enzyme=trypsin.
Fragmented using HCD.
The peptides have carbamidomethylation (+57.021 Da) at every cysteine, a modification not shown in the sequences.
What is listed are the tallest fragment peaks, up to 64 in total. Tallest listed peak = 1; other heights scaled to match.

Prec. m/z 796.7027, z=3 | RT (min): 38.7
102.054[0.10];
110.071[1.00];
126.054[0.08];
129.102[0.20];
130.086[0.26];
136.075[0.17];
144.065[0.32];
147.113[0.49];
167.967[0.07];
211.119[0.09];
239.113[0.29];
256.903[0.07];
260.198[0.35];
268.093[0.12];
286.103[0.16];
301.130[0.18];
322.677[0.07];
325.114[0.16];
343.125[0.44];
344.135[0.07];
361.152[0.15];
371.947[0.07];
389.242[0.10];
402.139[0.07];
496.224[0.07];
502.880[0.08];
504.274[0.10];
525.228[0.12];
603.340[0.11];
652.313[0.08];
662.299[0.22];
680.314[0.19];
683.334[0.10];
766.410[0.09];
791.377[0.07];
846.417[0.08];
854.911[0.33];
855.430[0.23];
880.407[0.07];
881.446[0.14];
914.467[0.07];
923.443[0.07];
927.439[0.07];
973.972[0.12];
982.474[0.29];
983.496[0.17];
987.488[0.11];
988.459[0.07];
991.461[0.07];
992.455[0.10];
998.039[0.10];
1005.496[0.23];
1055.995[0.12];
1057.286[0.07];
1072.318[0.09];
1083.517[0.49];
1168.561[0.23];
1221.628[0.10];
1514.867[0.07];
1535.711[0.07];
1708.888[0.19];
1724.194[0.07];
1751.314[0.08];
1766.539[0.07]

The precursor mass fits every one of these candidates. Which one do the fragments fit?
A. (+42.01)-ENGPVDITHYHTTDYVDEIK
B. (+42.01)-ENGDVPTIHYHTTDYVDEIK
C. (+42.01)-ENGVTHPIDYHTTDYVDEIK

C

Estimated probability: 99%
Annotation:
mz,ion
102.05,imm(E)
110.07,imm(H)
129.10,y1-H2O
130.09,y1-NH3
136.08,imm(Y)
144.07,a1
147.11,y1
211.12,int. TH-CO
239.11,int. TH
260.20,y2
268.09,b2-H2O
286.10,b2
301.13,int. YH
325.11,b3-H2O
343.13,b3
389.24,y3
504.27,y4
525.23,b5-H2O
603.34,y5
652.31,a6
662.30,b6-H2O
680.31,b6
683.33,y11-H2O++
766.41,y6
854.91,y14++
881.45,y7
923.44,y15++
973.97,y16++
982.47,y8
988.46,b9-NH3
1083.52,y9